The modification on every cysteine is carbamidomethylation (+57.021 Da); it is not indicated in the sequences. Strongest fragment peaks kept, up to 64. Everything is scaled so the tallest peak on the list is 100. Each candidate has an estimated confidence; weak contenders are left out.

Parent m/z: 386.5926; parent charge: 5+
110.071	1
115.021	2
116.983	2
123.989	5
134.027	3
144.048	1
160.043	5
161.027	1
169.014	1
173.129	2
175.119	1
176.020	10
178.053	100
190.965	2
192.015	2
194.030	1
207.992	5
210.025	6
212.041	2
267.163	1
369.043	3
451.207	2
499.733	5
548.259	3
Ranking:
#1 SIRGFCLPPHCSRGER, probability 90%
Calculated monoisotopic mass: 1927.9258 Da; Error: +0.4 ppm; Explained intensity: 8%; Bond coverage: 4 of 15; Protein: Creatine kinase B-type (Ckb, Q04447); Protein positions: 136-151; Taxon: Mus musculus; Observed mass: 1927.927 Da
Peak assignments: 175.12 -> y1, 451.21 -> y7^2, 499.73 -> y8^2, 548.26 -> y9^2, 173.13 -> a2, 110.07 -> immonium H

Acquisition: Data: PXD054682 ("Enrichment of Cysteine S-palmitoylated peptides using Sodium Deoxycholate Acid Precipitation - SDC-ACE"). The study covers Acyrthosiphon pisum and Mus musculus. The proteins were cleaved with trypsin. The peptide ions were fragmented by HCD.